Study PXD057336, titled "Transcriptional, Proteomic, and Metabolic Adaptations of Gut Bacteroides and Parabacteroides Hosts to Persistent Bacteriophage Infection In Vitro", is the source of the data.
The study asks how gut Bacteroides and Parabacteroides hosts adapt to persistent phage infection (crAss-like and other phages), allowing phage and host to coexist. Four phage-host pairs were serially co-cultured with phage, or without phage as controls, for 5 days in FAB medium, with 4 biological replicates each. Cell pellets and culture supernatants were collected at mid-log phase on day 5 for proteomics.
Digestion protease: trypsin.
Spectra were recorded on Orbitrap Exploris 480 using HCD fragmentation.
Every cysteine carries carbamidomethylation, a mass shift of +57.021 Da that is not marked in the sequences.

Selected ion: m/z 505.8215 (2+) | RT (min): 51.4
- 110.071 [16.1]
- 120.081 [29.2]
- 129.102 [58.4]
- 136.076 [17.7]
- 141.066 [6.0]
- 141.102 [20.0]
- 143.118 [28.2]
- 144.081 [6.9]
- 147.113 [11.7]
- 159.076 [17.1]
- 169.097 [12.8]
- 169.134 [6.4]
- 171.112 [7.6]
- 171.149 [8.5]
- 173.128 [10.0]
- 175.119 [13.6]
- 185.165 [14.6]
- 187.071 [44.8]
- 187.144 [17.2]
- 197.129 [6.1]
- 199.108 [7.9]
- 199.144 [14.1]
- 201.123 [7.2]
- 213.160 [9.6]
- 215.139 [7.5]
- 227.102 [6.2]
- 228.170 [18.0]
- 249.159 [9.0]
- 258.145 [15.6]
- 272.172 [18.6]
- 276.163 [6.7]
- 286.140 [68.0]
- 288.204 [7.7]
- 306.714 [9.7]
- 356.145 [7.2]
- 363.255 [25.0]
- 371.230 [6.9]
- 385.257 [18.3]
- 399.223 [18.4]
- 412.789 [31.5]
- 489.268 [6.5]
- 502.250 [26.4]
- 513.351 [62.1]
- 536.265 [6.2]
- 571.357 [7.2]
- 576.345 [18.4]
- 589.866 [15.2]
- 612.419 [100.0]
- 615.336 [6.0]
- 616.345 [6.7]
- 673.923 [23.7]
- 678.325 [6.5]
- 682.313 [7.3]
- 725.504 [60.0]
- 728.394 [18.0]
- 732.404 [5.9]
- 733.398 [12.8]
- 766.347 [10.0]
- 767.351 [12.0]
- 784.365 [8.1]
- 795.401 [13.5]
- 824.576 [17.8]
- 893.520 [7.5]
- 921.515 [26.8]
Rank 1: GEVIVKIPR (moderate); GEVLVKIPR (very low)
I/L variants: identical fragment masses.
Observed mass: 1009.628 Da
Interpreted peaks, assuming the first:
- a2, 159.076
- y1, 175.119
- internal VI-CO, 185.165
- b2, 187.071
- internal VI, 213.160
- internal VK, 228.170
- a3, 258.145
- y2, 272.172
- b3, 286.140
- y5++, 306.714
- y6++, 363.255
- a4, 371.230
- y3, 385.257
- b4, 399.223
- y7++, 412.789
- y4, 513.351
- y5, 612.419
- y6, 725.504
- y7, 824.576